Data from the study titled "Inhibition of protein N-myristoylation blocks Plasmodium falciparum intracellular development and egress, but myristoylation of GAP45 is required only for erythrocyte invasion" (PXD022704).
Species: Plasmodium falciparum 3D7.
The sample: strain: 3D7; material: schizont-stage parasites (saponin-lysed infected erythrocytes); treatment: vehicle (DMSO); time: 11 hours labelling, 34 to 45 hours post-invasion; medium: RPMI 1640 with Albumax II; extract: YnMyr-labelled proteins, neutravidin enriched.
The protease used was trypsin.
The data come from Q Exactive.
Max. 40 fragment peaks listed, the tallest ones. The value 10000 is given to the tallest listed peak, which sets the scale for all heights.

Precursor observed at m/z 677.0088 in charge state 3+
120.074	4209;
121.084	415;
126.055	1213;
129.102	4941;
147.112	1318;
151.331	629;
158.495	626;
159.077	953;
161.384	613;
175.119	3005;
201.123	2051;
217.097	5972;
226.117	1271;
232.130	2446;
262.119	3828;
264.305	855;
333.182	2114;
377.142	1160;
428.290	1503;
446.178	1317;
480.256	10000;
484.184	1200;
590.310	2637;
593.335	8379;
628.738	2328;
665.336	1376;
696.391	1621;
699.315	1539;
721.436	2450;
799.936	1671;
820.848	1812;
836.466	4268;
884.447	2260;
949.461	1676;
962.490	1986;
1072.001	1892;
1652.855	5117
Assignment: FNNNFDKDVVDKIFSAR [90%]
Modified residues: none | Elemental formula: C91H137N25O28 | Theoretical neutral mass: 2028.0065 Da | Mass error: -0.9 ppm | Bonds covered: 7 of 16 | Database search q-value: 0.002 | Neutral mass: 2028.005 Da | Order not shown by the fragments: F1-N2, N3-V10, S15-A16
Peak annotations:
120.074	4209 = unknown;
121.084	415 = unknown;
126.055	1213 = unknown;
129.102	4941 = unknown;
147.112	1318 = unknown;
151.331	629 = unknown;
158.495	626 = unknown;
159.077	953 = unknown;
161.384	613 = unknown;
175.119	3005 = y1;
201.123	2051 = unknown;
217.097	5972 = unknown;
226.117	1271 = unknown;
232.130	2446 = unknown;
262.119	3828 = b2;
264.305	855 = unknown;
333.182	2114 = y3;
377.142	1160 = unknown;
428.290	1503 = unknown;
446.178	1317 = unknown;
480.256	10000 = y4;
484.184	1200 = unknown;
590.310	2637 = unknown;
593.335	8379 = y5;
628.738	2328 = unknown;
665.336	1376 = unknown;
696.391	1621 = unknown;
699.315	1539 = unknown;
721.436	2450 = y6;
799.936	1671 = unknown;
820.848	1812 = unknown;
836.466	4268 = y7;
884.447	2260 = y15(2+);
949.461	1676 = unknown;
962.490	1986 = unknown;
1072.001	1892 = unknown;
1652.855	5117 = unknown